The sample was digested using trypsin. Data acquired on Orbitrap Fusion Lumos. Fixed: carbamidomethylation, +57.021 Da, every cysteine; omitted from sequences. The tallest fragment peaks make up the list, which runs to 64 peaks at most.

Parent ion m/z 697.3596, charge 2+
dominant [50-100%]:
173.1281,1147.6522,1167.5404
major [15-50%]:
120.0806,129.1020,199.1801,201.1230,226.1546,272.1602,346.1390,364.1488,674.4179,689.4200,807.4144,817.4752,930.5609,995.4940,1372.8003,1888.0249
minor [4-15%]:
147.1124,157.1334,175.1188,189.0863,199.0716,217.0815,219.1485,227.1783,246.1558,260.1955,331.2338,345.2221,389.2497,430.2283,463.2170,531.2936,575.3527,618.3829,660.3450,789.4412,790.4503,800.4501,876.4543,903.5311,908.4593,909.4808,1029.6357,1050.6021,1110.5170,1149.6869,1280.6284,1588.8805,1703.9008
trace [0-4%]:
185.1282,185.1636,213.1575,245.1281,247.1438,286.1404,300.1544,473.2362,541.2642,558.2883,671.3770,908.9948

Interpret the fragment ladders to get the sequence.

From precursor m/z 697.3596 and charge 2+, the neutral mass comes to 1392.705 Da.

y series, reading in from the C-terminus, initial value water plus a proton (19.018):
y1 175.1188: +156.1010 = R
y2 246.1558: +71.0370 = A
y3 345.2221: +99.0663 = V
y5 660.3450: +315.1229 = a gap that could be E + W
y6 807.4144: +147.0694 = F
y7 908.4593: +101.0449 = T
y8 995.4940: +87.0347 = S
y9 1110.5170: +115.0230 = D
y10 1167.5404: +57.0234 = G
y11 1280.6284: +113.0880 = L/I
Whole peptide (MH+) minus the last y ion: 113.08 = L/I

Combined: LLGDSTF[315.1229]VAR. These steps give only the mass of each gap. L stands for leucine or isoleucine, which have the same mass.

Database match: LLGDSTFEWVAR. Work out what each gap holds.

EW accounts for the 315.1229 gap (calc. 315.122).
Peptide mass: 1392.704 Da (calculated).

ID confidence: 0.99
Matched peaks:
120.08: immonium F
175.12: y1
199.18: a2
227.18: b2
246.16: y2
286.14: int(LGD)
345.22: y3
660.35: y5
807.41: y6
908.46: y7
995.49: y8
1110.52: y9
1167.54: y10
1280.63: y11